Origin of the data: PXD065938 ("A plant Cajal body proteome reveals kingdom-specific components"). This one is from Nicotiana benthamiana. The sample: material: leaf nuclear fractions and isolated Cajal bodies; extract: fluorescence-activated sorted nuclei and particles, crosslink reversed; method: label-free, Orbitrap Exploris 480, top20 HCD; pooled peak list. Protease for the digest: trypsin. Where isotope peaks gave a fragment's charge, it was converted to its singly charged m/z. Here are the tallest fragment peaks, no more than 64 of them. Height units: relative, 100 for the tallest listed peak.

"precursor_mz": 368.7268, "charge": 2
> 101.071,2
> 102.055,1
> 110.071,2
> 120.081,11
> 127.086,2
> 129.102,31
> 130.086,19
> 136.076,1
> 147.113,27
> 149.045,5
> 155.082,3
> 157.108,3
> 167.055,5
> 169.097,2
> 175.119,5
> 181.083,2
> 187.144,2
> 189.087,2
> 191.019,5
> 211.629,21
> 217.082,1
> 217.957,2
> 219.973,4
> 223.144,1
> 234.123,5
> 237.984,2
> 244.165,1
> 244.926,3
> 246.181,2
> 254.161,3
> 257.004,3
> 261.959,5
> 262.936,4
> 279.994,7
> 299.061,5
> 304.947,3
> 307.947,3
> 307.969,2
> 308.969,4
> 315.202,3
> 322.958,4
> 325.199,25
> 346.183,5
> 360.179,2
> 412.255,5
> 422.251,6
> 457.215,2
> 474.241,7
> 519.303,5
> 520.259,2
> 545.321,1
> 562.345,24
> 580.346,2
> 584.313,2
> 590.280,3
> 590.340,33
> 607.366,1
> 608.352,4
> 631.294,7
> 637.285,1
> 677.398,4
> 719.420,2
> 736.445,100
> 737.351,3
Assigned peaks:
mz,ion
147.113,y1
315.202,y3
412.255,y4
580.346,y6
254.161,b2
325.199,b3
422.251,b4
211.629,b4^2
519.303,b5
590.340,b6
129.102,y1-18
130.086,y1-17
562.345,a6
736.445,precursor
Putative peptide: RPAPPAK
ID confidence: medium, 80%
Neutral mass: 735.439 Da